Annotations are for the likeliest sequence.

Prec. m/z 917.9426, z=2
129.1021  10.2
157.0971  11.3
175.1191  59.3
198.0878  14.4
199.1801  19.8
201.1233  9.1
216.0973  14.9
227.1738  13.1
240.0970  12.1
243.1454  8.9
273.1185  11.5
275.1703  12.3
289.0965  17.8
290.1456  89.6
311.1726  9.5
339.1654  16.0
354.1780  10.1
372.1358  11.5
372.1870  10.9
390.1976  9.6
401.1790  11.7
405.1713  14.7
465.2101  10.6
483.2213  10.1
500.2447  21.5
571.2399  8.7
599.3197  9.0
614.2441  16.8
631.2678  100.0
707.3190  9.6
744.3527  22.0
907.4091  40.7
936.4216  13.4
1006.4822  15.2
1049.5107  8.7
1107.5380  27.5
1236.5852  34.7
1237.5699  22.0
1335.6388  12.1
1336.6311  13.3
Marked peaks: y1 +R at 175.1191 | y2 +D at 290.1456 | y3 +D at 405.1713 | y5 +PE at 631.2678 | y6 +I at 744.3527 | y7 +Y at 907.4091 | y8 +V at 1006.4822 | y9 +T at 1107.5380 | y10 +E at 1236.5852 | y11 +V at 1335.6388 | b2 +VG at 157.0971 | b4 +SQ at 372.1870 | b5 +Q at 500.2447 | b6 +V at 599.3197 | y2-NH3 at 273.1185 | y5-NH3 at 614.2441 | b4-H2O at 354.1780 | b5-NH3 at 483.2213 | a2 at 129.1021 | internal SQ-H2O at 198.0878 | internal TV at 201.1233 | internal SQ at 216.0973 | internal GSQQ at 401.1790 | y11 isotope at 1336.6311
Assignment: VGSQQVETVYIPEDDR
Probability correct: 0.99
Next best: none in contention
Formula: C78H123N21O30; Error: -2.1 ppm; From protein: Dual-specificity RNA methyltransferase RlmN (rlmN, B4EZT6); Measured neutral mass: 1833.871 Da; Residues whose order the peaks leave open: V1-G2, S3-Q4, P12-E13

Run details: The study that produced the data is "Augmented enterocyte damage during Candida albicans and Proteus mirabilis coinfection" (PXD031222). Organisms in this study: Candida albicans and Proteus mirabilis HI4320. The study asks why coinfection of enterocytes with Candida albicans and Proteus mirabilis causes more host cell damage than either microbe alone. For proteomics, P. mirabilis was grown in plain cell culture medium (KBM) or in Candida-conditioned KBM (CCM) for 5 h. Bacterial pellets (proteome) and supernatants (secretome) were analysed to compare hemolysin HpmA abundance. Experimental condition: strain: HI4320; medium: KBM cell culture medium; treatment: none (unconditioned medium); time: 5 h. The peptides come from proteins digested with trypsin. Data were collected on Q Exactive HF.